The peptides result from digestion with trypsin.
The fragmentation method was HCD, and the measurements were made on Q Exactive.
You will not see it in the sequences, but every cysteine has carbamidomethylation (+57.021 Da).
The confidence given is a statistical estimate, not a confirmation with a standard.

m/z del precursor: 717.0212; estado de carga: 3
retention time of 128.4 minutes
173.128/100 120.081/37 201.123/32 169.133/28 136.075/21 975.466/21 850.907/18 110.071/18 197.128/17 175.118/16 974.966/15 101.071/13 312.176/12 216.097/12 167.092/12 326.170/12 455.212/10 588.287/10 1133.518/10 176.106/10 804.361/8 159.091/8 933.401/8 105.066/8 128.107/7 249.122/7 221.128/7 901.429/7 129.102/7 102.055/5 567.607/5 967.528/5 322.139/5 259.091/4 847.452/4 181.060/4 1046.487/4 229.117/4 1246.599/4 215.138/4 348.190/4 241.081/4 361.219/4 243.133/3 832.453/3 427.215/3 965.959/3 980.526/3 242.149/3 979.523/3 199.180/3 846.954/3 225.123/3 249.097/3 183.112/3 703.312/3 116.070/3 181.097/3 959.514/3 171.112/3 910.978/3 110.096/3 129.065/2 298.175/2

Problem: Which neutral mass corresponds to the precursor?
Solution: The neutral mass is 2148.042 Da, from (m/z − 1.00728) × 3.

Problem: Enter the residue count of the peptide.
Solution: Residues: 18.

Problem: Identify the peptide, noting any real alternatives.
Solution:
  TVFTPVEELSLETDFEHR [almost certain, 99%]

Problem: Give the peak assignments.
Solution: a2 at 173.128, immonium F at 120.081, b2 at 201.123, int PV-CO at 169.133, y16^2+ M+1 at 975.466, y14^2+ at 850.907, immonium H at 110.071, int PV at 197.128, y1 at 175.118, y16^2+ at 974.966, y2 at 312.176, int PVE at 326.170, int PVEE at 455.212, y4 at 588.287, y9 at 1133.518, y6 at 804.361, y7 at 933.401, int FT at 249.122, int FT-CO at 221.128, y15^2+ at 901.429, immonium E at 102.055, int EE at 259.091, y8 at 1046.487, int VE at 229.117, y10 at 1246.599, int EL-CO at 215.138, b3 at 348.190, int EE-H2O at 241.081, int EL at 243.133, int TPVE at 427.215, y16-H2O^2+ at 965.959, int EL-H2O at 225.123, b2-H2O at 183.112, y5 at 703.312, int TPV at 298.175

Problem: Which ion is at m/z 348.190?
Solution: The peak at m/z 348.190 comes from b3, that is, the first 3 residues (TVF), charge 1+.

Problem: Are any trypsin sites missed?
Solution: No site was missed.

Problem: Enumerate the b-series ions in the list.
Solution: b2 and b3.